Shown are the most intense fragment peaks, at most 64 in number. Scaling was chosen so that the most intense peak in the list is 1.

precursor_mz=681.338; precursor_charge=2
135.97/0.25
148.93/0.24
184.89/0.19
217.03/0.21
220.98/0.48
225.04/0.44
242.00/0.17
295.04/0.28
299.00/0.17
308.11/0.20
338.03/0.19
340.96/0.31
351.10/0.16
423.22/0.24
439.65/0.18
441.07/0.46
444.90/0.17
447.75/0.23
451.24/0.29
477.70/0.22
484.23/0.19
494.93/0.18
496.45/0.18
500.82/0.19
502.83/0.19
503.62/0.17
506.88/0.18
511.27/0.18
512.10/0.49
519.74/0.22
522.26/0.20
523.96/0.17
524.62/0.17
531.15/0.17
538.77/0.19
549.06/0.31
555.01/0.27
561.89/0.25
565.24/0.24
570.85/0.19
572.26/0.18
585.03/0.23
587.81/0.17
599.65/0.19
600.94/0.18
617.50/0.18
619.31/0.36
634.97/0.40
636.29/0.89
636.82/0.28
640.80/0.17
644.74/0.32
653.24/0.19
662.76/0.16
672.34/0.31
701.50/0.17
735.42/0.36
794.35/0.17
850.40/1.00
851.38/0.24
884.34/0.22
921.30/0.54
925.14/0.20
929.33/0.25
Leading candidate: (pyro)-QLTDADVANLYR
Assignment confidence: 0.99
PTMs: cyclisation to pyroglutamate on the N-terminus
Elemental formula: C59H92N16O21
Backbone bonds with an ion: 8 of 11
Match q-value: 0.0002
Measured neutral mass: 1360.661 Da
Fragment annotation:
y2 338.03
y3 451.24
y4 565.24
y5 636.29
y6 735.42
y7 850.40
y8 921.30
b2 225.04
b4 441.07
b5 512.10
b3-H2O 308.11
b4-H2O 423.22
a5 484.23
p-H2O++ 672.34
imm(Y) 135.97
y7 isotope 851.38

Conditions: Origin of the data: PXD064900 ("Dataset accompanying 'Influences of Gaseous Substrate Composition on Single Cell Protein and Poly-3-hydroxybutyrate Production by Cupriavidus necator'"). Sample source (organism): Cupriavidus necator H16. Cell lysis and trypsin digestion by pressure cycling; nanoLC 240 min on Ultimate 3000 with Orbitrap Fusion Lumos, data-dependent OT-IT acquisition; label-free quantification in Proteome Discoverer. The sample: strain: H16 (ATCC 17699); material: cell pellet; medium: defined minimal medium DSM 55 modified. Digestion protease: trypsin. The mass spectrometer was Orbitrap Fusion Lumos. Fragment m/z values are accurate only to about 0.5.